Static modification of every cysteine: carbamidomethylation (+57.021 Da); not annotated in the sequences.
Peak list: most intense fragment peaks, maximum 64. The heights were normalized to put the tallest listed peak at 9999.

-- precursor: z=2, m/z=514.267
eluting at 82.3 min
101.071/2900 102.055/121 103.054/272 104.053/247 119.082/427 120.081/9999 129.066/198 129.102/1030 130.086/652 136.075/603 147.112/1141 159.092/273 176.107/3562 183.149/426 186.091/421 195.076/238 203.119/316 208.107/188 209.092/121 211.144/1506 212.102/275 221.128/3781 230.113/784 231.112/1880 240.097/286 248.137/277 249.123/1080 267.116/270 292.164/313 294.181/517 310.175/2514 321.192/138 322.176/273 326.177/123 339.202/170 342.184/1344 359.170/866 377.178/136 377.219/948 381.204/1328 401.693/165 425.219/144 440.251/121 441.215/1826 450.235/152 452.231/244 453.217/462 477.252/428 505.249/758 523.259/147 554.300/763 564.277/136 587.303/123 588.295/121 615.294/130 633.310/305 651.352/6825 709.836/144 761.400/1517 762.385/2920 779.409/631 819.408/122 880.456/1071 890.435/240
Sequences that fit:
1. FTQPLMYK, 99%
Mods: none
Elemental formula: C49H74N10O12S
Calculated mass: 1026.5208 Da
Bonds covered: 7 of 7
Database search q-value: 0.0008
Measured neutral mass: 1026.519 Da
Cleavage: one end was not made by the enzyme
Order not fixed by the main ion series: none
Peak annotations: y1 147.112 | y2 310.175 | y3 441.215 | y4 554.300 | y5 651.352 | y5^2+ 326.177 | y6 779.409 | y7 880.456 | b2 249.123 | b3 377.178 | y1-H2O 129.102 | y1-NH3 130.086 | y2-H2O 292.164 | y6-NH3 762.385 | b2-H2O 231.112 | b3-H2O 359.170 | a2 221.128 | internal PL-CO 183.149 | internal PL 211.144 | internal TQ-H2O 212.102 | internal TQ 230.113 | internal QPL 339.202 | internal PLM 342.184 | internal TQPL 440.251 | internal PLMY 505.249 | imm(Q) 101.071 | imm(M) 104.053 | imm(F) 120.081 | imm(Y) 136.075

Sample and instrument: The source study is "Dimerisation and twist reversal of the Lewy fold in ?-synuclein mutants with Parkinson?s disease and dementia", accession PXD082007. Sample: Homo sapiens. Conditions of this sample: material: brain; extract: sarkosyl-insoluble fraction; method: label-free LC-MS/MS, Q Exactive Plus. Peptides were produced with trypsin as the protease. Ion dissociation was performed by HCD.